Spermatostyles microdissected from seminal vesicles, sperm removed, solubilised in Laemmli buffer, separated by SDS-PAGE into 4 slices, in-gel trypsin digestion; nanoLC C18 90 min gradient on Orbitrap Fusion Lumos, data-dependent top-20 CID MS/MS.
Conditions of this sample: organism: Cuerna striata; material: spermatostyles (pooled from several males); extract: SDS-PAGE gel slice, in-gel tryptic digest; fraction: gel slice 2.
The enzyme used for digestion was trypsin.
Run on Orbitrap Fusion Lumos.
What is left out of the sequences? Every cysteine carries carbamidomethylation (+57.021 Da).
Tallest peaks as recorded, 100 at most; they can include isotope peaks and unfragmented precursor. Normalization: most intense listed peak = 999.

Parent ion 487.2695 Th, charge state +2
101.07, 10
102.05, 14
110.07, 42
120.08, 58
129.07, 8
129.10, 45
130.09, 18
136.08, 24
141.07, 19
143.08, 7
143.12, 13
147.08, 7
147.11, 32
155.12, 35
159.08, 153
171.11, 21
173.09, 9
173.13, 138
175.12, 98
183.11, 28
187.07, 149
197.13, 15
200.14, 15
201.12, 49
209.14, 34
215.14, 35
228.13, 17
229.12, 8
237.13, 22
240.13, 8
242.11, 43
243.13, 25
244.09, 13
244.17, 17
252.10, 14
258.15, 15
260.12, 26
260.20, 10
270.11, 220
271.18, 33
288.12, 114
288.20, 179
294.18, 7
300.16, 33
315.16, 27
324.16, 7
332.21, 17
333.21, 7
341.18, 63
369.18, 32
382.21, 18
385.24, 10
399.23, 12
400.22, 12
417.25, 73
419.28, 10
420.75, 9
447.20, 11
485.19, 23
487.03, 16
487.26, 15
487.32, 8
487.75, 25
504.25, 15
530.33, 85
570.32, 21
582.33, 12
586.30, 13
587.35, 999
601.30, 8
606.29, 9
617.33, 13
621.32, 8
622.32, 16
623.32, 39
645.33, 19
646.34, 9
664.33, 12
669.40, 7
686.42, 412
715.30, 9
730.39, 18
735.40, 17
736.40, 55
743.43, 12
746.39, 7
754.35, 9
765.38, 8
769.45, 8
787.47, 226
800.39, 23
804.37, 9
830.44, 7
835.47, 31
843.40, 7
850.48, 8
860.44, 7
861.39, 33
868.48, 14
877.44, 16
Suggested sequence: DATVGIEIR, 0.99
Modified residues: none | Theoretical neutral mass: 972.5240 Da | Precursor error: +0.4 ppm | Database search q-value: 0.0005 | Source protein: ABC transporter domain-containing protein (g.20062, A0A1B6F927) | Location: 501-509 | Neutral mass: 972.524 Da
Fragment annotation:
* 102.05 = immonium E
* 143.12 = internal GI-28
* 159.08 = a2
* 171.11 = internal GI
* 173.09 = internal AT
* 173.13 = internal TV-28
* 175.12 = y1
* 183.11 = internal TV-18
* 187.07 = b2
* 201.12 = internal TV
* 215.14 = internal IE-28
* 240.13 = internal TVG-18
* 243.13 = internal IE
* 258.15 = internal TVG
* 260.12 = a3
* 270.11 = b3-18
* 271.18 = y2-17
* 288.12 = b3
* 288.20 = y2
* 294.18 = y5^2
* 300.16 = internal GIE
* 369.18 = b4-18
* 385.24 = y7-18^2
* 400.22 = y3-17
* 417.25 = y3
* 420.75 = y8-18^2
* 530.33 = y4
* 570.32 = y5-17
* 587.35 = y5
* 669.40 = y6-17
* 686.42 = y6
* 769.45 = y7-18
* 787.47 = y7